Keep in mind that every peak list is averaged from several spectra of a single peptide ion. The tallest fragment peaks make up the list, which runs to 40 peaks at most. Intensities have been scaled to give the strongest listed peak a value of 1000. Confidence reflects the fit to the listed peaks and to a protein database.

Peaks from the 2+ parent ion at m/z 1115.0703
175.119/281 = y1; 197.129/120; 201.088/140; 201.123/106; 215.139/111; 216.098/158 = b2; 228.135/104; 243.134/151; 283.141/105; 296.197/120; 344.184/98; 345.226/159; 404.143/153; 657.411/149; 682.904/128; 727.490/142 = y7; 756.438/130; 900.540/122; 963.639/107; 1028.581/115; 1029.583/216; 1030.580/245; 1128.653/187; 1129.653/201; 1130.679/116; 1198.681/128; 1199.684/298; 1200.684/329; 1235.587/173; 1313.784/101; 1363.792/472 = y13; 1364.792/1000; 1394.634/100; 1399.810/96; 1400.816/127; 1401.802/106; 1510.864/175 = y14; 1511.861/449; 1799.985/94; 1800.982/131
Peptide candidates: {"SQSSN[Deamidated]DVFPTAMHVAALLALR": 0.90}
Formula: C97H157N27O31S; Share of listed intensity explained: 17%; Protein: Fumarate hydratase class II (fumC, P05042); Location: 137-157; Taxon: Escherichia coli

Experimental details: The material is from Escherichia coli. MS2 fragmentation method: HCD.